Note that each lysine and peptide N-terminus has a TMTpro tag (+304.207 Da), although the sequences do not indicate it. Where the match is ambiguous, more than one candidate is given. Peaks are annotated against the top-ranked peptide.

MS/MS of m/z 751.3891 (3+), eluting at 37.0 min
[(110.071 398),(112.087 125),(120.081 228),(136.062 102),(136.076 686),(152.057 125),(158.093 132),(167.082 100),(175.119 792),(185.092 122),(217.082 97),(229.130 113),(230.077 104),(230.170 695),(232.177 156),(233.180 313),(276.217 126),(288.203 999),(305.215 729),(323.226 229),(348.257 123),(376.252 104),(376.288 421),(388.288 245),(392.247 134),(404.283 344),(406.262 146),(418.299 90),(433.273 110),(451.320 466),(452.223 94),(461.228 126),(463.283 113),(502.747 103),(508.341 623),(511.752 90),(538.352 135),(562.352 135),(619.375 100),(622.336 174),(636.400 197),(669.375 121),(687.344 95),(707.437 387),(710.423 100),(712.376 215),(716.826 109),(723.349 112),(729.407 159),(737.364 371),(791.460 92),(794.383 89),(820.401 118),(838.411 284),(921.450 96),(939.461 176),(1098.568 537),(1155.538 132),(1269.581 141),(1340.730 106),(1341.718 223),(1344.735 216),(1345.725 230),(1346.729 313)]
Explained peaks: Imm-Y at 136.076 | intact tag at 305.215 | b1 at 406.262 | y1 at 451.320 | y2 at 508.341 | y3-NH3 at 619.375 | b3 at 622.336 | y3 at 636.400 | y4 at 707.437 | b4 at 737.364 | b5-H2O at 820.401 | b5 at 838.411 | b6-H2O at 921.450 | b6 at 939.461 | b8 at 1155.538 | b9 at 1269.581
Top candidate: TTDDTTTDNYIAQGK
Match probability: 0.99
Modifications: only the fixed ones
Error: -0.5 ppm
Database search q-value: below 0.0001
Protein match: tRNA (guanine(27)-N(2))-dimethyltransferase (TRMT1L, Q7Z2T5)
Precursor neutral mass: 2251.145 Da

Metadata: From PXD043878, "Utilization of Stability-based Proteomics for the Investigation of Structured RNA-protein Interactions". The sample was obtained from Homo sapiens. LNCaP nuclear lysates treated with RNA ligands; SPROX, TPP or triple helix pulldown; iFASP digestion, TMT 16-plex labelling, offline C18 cleanup; LC-MS/MS on Orbitrap Exploris 480. Recorded for this sample: strain: LNCaP; material: nuclear lysate. The proteins were cleaved with trypsin. Instrument = Orbitrap Exploris 480; fragmentation = HCD.